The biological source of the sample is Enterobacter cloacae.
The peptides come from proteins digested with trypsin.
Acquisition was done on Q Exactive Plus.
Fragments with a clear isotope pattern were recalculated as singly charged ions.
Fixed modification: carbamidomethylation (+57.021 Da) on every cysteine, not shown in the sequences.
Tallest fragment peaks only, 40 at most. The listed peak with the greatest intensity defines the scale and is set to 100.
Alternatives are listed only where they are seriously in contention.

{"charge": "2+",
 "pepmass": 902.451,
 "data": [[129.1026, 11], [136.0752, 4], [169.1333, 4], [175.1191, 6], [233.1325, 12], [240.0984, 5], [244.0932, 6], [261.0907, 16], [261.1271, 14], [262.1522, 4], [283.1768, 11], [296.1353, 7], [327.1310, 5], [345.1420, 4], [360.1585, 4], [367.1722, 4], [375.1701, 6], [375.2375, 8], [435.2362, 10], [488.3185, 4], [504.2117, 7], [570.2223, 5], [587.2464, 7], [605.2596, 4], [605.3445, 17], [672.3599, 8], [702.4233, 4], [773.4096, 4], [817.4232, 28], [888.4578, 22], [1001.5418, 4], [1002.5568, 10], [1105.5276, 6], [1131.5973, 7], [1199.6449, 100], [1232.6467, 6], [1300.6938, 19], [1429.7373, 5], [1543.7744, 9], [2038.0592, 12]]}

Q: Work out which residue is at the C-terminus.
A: R, arginine.

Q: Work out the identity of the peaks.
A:
136.0752 Y immonium
175.1191 y1+
233.1325 a2+
244.0932 internal NE
261.1271 b2+
327.1310 internal NET-H2O
345.1420 internal NET
375.1701 b3+
435.2362 y3+
504.2117 b4+
587.2464 b5-H2O+
605.2596 b5+
605.3445 y5+
817.4232 y7+
888.4578 y8+
1001.5418 y9+
1199.6449 y11+
1300.6938 y12+
1429.7373 y13+
1543.7744 y14+

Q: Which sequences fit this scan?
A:
- M(ox)LNETPTLAPDGLPYR: firm, 99%

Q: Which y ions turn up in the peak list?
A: y1, y3, y5, y7, y8, y9, y11, y12, y13 and y14.

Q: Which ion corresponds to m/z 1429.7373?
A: m/z 1429.7373 is due to y13+, that is, the last 13 residues (ETPTLAPDGLPYR), charge 1+.

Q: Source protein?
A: Aldose 1-epimerase (galM, A0AAW6NZK3), residues 1 to 16 (shared; other genes: 2).